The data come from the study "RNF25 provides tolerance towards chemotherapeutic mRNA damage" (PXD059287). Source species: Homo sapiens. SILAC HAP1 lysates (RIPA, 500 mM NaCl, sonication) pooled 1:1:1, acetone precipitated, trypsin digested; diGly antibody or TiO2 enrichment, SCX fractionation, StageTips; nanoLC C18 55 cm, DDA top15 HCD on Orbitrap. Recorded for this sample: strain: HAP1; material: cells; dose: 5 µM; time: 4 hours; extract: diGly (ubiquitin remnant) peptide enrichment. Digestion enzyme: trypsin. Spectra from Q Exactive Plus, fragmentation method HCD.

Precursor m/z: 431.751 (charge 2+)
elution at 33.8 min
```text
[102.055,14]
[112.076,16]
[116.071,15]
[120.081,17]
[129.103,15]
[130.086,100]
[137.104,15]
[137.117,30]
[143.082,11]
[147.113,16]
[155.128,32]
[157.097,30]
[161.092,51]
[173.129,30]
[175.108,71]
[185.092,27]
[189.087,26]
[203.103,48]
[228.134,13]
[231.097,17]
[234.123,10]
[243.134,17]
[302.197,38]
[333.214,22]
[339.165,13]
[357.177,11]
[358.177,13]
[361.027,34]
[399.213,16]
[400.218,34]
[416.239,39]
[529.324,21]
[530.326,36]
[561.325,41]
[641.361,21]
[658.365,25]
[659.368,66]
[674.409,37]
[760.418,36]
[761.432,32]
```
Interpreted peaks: [(102.055, "Imm-E"), (129.103, "y1-H2O+"), (130.086, "y1-NH3+"), (147.113, "y1+"), (161.092, "a2+"), (189.087, "b2+"), (333.214, "y3+"), (561.325, "y5+"), (674.409, "y6+")]
Assignment: TSIEVSVK
Estimated probability: 99%
Modifications: none
Elemental formula: C37H67N9O14
Monoisotopic mass: 861.4807 Da
Cleavages seen: 4 of 7
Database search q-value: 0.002
Neutral mass: 861.487 Da
Order not shown by the fragments: T1-S2, E4-V5, S6-V7